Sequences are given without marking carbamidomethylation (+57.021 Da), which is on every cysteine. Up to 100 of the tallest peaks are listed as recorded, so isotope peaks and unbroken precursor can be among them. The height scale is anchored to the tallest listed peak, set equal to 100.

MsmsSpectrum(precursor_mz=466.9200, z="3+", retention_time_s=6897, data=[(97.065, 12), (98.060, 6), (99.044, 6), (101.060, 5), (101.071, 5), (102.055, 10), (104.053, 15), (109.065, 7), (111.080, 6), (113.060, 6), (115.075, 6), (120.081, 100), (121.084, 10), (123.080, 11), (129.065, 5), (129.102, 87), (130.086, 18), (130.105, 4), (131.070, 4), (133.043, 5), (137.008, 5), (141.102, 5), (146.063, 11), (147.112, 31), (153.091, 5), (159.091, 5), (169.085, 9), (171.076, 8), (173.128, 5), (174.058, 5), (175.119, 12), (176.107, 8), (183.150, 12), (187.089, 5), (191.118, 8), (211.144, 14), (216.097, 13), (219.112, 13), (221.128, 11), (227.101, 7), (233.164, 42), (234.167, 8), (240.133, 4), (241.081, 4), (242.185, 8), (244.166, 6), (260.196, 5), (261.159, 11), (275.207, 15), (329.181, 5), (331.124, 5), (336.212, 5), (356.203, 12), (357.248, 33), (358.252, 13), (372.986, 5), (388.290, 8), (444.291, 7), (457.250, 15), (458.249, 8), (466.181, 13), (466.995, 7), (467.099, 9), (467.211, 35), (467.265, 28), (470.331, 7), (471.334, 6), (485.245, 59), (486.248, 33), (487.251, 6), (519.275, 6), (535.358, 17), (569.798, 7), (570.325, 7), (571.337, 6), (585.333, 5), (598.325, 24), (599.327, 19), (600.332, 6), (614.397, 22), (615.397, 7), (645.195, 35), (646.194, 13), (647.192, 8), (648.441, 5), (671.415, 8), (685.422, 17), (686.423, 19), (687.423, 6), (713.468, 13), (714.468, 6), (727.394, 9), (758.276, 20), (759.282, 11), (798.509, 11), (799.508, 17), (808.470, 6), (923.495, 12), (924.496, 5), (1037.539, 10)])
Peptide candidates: {"LFTNDCIFLKK": "99%"}
Modified residues: only the fixed ones | Formula: C65H103N15O17S | Calculated mass: 1397.7377 Da | Bond coverage: 9 of 10 | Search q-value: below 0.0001
What each peak is: {"120.081": "F immonium", "121.084": "F immonium iso1", "129.102": "y(1)-H2O", "130.086": "y(1)-NH3", "130.105": "y(1)-H2O iso1", "133.043": "C(cam) immonium", "147.112": "y(1)", "233.164": "a(2)", "234.167": "a(2) iso1", "261.159": "b(2)", "275.207": "y(2)", "331.124": "TND internal", "388.290": "y(3)", "519.275": "y(8)++", "535.358": "y(4)", "569.798": "y(9)++", "648.441": "y(5)", "808.470": "y(6)", "923.495": "y(7)", "924.496": "y(7) iso1", "1037.539": "y(8)"}

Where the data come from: Species in the dataset: Macaca mulatta and Rattus norvegicus. Sample conditions: material: dorsolateral prefrontal cortex; time: 15.5 years of age; age group: young; extract: heat-stable fraction, total lysate (unenriched). Digestion protease: trypsin. Spectra were acquired on Q Exactive.